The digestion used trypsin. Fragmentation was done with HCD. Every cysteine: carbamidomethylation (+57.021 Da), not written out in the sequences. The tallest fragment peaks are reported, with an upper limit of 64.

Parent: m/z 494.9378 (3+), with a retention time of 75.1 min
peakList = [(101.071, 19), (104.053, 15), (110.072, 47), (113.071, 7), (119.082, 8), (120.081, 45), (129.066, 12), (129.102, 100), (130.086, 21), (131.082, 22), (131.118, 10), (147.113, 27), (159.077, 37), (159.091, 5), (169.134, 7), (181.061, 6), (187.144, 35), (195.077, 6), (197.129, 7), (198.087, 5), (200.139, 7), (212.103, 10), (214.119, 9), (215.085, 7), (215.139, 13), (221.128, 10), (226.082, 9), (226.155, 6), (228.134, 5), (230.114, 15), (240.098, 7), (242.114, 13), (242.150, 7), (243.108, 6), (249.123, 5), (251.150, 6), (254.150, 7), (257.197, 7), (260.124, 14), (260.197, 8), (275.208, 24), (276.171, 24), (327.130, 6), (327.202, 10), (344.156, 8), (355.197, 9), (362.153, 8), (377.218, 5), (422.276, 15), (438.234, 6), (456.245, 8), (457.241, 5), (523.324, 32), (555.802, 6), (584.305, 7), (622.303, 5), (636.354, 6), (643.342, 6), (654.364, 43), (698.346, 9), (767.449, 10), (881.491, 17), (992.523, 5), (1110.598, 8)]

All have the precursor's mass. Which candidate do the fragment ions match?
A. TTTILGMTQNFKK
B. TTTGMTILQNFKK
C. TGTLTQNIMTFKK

(C)
Matching the b and y ions to the spectrum gives 3 for A, 3 for B and 11 for C.

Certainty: 99%
Peak identities: 129.10 y1-18, 120.08 immonium F, 654.36 y5, 159.08 b2, 187.14 int. TL-28, 523.32 y4, 147.11 y1, 276.17 int. FK, 275.21 y2, 131.08 a2, 130.09 y1-17, 101.07 immonium Q, 881.49 y7, 422.28 y3, 230.11 int. TQ, 104.05 immonium M, 260.12 b3, 242.11 b3-18, 215.14 int. TL, 767.45 y6, 221.13 int. TF-28, 212.10 int. TQ-18, 355.20 b4-18, 698.35 b7-18, 344.16 int. TQN, 1110.60 y9, 456.25 b5-18, 200.14 int. NI-28, 584.31 b6-18, 197.13 int. TL-18, 257.20 y2-18, 243.11 int. QN, 636.35 y5-18, 555.80 y9^2+, 457.24 int. LTQN, 992.52 y8-17, 228.13 int. NI, 249.12 int. TF, 377.22 int. TFK